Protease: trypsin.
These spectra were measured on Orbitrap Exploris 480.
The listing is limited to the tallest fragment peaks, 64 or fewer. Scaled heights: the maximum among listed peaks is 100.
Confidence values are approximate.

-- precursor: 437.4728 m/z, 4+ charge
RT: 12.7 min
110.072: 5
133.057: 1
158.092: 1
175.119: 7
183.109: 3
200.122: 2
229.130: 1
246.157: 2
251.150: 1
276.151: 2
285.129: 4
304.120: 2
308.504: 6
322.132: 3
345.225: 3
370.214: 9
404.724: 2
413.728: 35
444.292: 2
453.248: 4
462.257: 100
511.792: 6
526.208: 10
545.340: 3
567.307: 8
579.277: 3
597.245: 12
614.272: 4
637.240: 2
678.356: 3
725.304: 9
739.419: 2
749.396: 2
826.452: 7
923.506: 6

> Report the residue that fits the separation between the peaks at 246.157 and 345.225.
For a gap of 99.068, the match is valine (V), with residue mass 99.068.

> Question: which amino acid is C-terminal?
Arginine [R].

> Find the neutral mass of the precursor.
The neutral mass is 1745.862 Da, from (m/z − 1.00728) × 4.

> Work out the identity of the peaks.
y1 at 175.119; y2 at 246.157; y3 at 345.225; y4 at 444.292; y5 at 545.340; y6 at 739.419; y6^2 at 370.214; y7 at 826.452; y7^2 at 413.728; y8 at 923.506; y8^2 at 462.257; y8^3 at 308.504; y9^2 at 511.792; b4 at 526.208; b5 at 597.245; b6 at 725.304; y1-17 at 158.092; y2-17 at 229.130; y7-18^2 at 404.724; y8-18^2 at 453.248; y10-17^2 at 567.307; int HL at 251.150; int PSH(+57.02)TVV at 678.356; immonium H at 110.072

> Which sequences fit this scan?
{"DC(+57.02)HLAQVPSH(+57.02)TVVAR": "90%"}

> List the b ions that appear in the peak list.
b4, b5 and b6.

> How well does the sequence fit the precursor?
Taking 437.4731 as the calculated m/z, the error equals -0.6 ppm.

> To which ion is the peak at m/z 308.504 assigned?
The signal at m/z 308.504 is annotated y8^3: the last 8 residues (PSHTVVAR), charge 3+.